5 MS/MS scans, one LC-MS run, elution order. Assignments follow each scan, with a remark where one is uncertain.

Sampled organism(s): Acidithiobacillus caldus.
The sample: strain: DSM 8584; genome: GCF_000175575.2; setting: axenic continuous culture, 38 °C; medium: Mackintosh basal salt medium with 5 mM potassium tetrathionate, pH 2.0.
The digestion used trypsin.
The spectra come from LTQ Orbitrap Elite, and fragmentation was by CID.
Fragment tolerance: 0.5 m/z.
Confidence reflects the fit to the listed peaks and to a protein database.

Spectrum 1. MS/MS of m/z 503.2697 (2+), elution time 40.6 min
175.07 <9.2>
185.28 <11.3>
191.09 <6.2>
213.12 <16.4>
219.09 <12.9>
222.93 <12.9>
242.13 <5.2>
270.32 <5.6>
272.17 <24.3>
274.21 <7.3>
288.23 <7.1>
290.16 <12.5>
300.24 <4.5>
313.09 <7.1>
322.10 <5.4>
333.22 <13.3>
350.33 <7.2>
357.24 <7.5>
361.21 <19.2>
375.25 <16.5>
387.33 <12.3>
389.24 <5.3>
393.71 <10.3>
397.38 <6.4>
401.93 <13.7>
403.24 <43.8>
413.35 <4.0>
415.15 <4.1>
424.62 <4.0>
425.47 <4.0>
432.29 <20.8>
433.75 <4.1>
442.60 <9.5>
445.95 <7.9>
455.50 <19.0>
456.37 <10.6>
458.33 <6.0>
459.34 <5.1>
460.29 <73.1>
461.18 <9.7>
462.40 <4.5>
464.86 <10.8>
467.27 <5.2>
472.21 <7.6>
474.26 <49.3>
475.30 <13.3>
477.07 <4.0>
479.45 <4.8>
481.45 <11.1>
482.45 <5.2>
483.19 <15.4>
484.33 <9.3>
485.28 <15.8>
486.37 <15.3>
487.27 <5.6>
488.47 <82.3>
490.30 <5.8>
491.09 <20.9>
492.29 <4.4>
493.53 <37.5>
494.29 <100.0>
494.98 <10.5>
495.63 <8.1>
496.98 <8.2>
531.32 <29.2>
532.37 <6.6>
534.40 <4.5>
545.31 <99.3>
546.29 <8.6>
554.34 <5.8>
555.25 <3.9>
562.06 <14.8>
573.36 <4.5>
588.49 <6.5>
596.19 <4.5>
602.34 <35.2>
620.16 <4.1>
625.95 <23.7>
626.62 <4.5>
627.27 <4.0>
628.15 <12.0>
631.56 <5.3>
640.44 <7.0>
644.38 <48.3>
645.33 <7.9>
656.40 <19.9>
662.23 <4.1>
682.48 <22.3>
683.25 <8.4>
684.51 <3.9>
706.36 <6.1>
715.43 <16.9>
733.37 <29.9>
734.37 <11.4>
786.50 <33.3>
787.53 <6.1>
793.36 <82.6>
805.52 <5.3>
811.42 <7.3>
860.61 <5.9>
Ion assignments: 175.07 y1 +R; 403.24 y3 +MP; 474.26 y4 +A; 545.31 y5 +A; 644.38 y6 +V; 715.43 y7 +A; 786.50 y8 +A; 393.71 y8^2+; 219.09 b2 +FA; 290.16 b3 +A; 361.21 b4 +A; 460.29 b5 +V; 531.32 b6 +A; 602.34 b7 +A; 733.37 b8 +M; 191.09 a2; 333.22 a4; 432.29 a5; 272.17 y2 or b3-H2O; 493.53 prec-H2O^2+; 461.18 b5 M+1; 475.30 y4 M+1; 532.37 b6 M+1; 546.29 y5 M+1; 645.33 y6 M+1; 734.37 b8 M+1; 787.53 y8 M+1
ID: FAAAVAAMPR with an M+1 precursor (prob. 90%)
Share of listed intensity explained: 45%

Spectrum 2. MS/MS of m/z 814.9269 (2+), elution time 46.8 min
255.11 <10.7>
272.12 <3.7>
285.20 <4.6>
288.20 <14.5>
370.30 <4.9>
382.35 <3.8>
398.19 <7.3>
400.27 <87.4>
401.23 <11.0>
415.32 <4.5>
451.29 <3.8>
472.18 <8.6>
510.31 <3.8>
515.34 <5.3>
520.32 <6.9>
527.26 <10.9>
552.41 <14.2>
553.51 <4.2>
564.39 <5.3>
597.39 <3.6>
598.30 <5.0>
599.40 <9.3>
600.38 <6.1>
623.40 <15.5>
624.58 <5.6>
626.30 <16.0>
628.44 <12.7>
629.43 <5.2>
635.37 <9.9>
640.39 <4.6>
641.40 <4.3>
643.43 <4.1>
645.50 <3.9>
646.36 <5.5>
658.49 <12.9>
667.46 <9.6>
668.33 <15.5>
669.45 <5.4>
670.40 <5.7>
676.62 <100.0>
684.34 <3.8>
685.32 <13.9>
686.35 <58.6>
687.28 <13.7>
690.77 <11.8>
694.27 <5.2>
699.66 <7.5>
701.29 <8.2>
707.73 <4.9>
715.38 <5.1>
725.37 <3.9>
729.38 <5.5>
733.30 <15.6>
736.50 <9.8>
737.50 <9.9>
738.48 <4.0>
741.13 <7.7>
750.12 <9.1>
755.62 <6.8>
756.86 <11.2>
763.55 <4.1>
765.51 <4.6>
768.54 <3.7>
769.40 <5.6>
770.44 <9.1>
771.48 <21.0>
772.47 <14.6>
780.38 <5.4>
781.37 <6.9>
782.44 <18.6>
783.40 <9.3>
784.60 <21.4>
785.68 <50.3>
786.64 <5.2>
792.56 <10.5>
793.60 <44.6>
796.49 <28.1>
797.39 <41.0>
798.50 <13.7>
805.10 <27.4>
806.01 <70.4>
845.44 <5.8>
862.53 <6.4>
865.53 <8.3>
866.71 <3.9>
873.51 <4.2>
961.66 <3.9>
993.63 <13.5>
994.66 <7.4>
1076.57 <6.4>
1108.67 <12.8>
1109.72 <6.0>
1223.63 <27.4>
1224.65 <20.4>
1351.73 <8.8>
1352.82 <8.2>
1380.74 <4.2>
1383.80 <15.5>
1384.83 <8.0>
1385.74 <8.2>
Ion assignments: 288.20 y2 +LR; 451.29 y3 +Y; 552.41 y4 +T; 623.40 y5 +A; 736.50 y6 +L; 865.53 y7 +E; 993.63 y8 +Q; 1108.67 y9 +D; 1223.63 y10 +D; 1351.73 y11 +K; 676.62 y11^2+; 520.32 b4; 635.37 b5 +D; 763.55 b6 +Q; 1076.57 b9 +ELA; 553.51 y4 M+1; 624.58 y5 M+1; 866.71 y7 M+1; 994.66 y8 M+1; 1109.72 y9 M+1; 1224.65 y10 M+1; 1352.82 y11 M+1
ID: YIKDDQELATYLR with an M+1 precursor (prob. 99%)
Share of listed intensity explained: 24%

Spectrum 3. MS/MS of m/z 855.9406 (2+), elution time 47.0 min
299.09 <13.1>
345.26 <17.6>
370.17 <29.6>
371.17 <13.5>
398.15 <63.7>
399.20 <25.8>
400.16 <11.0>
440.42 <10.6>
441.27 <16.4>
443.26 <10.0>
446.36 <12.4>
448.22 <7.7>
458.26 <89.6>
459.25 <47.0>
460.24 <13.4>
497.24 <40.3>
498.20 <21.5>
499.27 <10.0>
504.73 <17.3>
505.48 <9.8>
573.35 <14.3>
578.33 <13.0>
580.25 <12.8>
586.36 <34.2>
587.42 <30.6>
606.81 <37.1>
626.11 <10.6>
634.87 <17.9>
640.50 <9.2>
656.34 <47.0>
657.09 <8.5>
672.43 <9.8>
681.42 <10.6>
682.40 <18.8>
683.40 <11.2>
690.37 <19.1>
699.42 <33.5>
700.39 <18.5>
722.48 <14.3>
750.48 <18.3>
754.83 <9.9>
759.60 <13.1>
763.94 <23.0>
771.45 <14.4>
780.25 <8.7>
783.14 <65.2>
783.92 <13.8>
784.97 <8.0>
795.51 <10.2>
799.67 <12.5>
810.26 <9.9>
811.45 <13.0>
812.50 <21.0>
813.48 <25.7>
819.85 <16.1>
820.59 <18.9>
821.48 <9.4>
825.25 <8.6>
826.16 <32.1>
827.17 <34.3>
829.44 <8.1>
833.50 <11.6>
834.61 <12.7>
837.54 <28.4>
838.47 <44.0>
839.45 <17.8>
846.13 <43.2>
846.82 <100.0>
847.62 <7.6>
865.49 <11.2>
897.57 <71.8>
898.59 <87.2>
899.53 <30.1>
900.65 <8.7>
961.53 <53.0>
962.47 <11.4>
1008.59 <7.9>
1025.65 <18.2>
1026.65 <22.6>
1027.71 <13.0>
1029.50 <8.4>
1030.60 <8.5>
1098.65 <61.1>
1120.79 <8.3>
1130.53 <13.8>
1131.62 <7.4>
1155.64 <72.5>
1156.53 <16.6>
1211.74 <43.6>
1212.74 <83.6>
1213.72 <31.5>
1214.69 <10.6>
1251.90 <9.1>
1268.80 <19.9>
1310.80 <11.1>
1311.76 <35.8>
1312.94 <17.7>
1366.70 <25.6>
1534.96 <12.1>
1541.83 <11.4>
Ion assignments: 345.26 y3 +AVR; 573.35 y5 +LN(deam); 672.43 y6 +V; 759.60 y7 +S; 961.53 y9 +DS; 1098.65 y10 +H; 1155.64 y11 +G; 578.33 y11^2+; 1268.80 y12 +L; 634.87 y12^2+; 699.42 y13^2+ +E; 763.94 y14^2+ +E; 799.67 y15^2+ +A; 443.26 b4; 750.48 b7 +LGH; 865.49 b8 +D; 1366.70 b13; 722.48 a7; 846.82 prec-H2O^2+; 962.47 y9 M+1; 1156.53 y11 M+1
ID: LAEELGHDSSVLN(deam)AVR (prob. 98%)
Share of listed intensity explained: 24%

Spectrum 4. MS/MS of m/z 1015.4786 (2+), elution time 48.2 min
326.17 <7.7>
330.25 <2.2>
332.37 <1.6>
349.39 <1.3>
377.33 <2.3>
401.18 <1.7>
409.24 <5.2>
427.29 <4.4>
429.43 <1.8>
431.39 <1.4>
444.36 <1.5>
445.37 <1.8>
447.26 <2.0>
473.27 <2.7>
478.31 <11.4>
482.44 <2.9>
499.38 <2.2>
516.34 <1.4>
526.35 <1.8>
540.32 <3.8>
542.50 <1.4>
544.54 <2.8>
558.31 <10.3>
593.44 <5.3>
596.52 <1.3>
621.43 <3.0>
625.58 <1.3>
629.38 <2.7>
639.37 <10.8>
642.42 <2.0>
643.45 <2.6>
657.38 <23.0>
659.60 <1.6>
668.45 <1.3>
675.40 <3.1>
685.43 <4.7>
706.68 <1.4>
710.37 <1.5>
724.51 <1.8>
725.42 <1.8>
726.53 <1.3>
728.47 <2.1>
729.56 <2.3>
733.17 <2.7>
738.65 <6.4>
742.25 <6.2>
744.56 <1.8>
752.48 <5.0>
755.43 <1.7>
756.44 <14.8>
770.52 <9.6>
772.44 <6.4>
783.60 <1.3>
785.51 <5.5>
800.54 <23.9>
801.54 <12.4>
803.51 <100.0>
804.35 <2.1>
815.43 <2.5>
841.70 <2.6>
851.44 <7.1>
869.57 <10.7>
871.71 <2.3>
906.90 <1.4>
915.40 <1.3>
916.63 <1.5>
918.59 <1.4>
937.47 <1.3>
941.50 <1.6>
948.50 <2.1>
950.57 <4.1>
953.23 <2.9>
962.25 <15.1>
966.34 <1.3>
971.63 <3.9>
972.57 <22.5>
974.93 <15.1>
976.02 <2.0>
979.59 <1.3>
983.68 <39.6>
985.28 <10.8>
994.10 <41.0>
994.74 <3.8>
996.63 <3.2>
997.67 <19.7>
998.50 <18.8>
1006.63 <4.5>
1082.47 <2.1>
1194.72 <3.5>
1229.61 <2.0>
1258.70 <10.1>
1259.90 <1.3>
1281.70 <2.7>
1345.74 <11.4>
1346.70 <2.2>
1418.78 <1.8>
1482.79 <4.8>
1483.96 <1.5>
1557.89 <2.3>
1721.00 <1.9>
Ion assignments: 473.27 y3 +YYK; 643.45 y5 +GI; 801.54 y7 +GT; 948.50 y8 +M(ox); 1258.70 y11 +PNV; 1345.74 y12 +S; 1482.79 y13 +H; 815.43 y14^2+ +F; 950.57 y18^2+; 330.25 b4; 685.43 b7 +AFH; 772.44 b8 +S; 869.57 b9 +P; 983.68 b10 +N; 1082.47 b11 +V; 1229.61 b12 +M(ox); 1557.89 b16; 851.44 b9-H2O; 770.52 b16-H2O^2+; 657.38 a7; 1006.63 prec-H2O^2+; 1346.70 y12 M+1; 1483.96 y13 M+1
ID: (carb)-SAGAAFHSPNVM(ox)GTGIYYK (prob. 85%)
Share of listed intensity explained: 27%

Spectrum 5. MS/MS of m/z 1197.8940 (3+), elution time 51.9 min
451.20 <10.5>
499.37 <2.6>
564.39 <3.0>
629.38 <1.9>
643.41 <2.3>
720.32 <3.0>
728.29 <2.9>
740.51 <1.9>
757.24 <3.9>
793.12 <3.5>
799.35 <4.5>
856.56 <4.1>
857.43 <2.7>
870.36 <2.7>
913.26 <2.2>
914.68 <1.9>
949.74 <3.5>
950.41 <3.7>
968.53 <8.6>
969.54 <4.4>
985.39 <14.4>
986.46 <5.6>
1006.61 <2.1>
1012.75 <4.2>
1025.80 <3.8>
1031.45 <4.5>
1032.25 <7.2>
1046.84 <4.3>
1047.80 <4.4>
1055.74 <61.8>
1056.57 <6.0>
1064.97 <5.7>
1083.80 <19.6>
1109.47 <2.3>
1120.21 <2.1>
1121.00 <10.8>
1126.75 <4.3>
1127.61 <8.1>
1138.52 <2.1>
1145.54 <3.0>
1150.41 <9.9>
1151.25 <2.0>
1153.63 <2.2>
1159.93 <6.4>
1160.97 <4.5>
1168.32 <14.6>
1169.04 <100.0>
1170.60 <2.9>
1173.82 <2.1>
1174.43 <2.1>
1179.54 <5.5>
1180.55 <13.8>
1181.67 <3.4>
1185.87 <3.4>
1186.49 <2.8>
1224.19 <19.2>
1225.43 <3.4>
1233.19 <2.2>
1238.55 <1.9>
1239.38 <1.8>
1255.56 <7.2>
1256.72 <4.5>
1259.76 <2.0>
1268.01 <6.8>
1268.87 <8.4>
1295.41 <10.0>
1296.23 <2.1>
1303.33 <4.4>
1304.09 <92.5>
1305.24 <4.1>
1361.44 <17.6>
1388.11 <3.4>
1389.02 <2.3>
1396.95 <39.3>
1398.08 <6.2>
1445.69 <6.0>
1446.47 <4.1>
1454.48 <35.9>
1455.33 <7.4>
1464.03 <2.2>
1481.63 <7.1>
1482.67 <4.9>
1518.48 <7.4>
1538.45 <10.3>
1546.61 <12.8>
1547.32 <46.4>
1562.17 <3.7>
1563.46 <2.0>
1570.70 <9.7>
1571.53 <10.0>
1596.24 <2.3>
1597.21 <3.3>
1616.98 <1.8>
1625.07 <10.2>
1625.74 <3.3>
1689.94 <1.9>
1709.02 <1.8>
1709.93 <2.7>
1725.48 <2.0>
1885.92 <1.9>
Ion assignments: 451.20 y3 +YLR; 1055.74 y16^2+; 1268.87 y20^2+; 1304.09 y21^2+ +A; 1361.44 y22^2+ +D; 1396.95 y23^2+ +A; 1454.48 y24^2+ +D; 1547.32 y26^2+ +GK; 1625.07 y28^2+ +GV; 1083.80 y28^3+; 499.37 b6; 799.35 b9 +GKD; 870.36 b10 +A; 985.39 b11 +D; 1255.56 b14 +AAQ; 1481.63 b16 +PE; 1538.45 y26-H2O^2+; 968.53 b11-NH3; 1121.00 y17^2+ or y29-H2O^3+; 1127.61 y8 or b13; 1168.32 b23^2+ or y31-H2O^3+; 1224.19 b24-H2O^2+ or y19-H2O^2+; 1295.41 y21-H2O^2+ or y21-NH3^2+; 969.54 b11-NH3 M+1; 986.46 b11 M+1; 1482.67 b16 M+1
ID: AAAEGVGKDADAAQPEPNWQ(deam)EQAEQYRNDYLR (prob. 45%) or AAAEGVGKDADAAQPEPNWQEQAEQYRN(deam)DYLR (prob. 25%) or AAAEGVGKDADAAQPEPNWQEQAEQ(deam)YRNDYLR (prob. 15%) or AAAEGVGKDADAAQPEPNWQEQ(deam)AEQYRNDYLR (prob. 5%)
The site of the modification is ambiguous.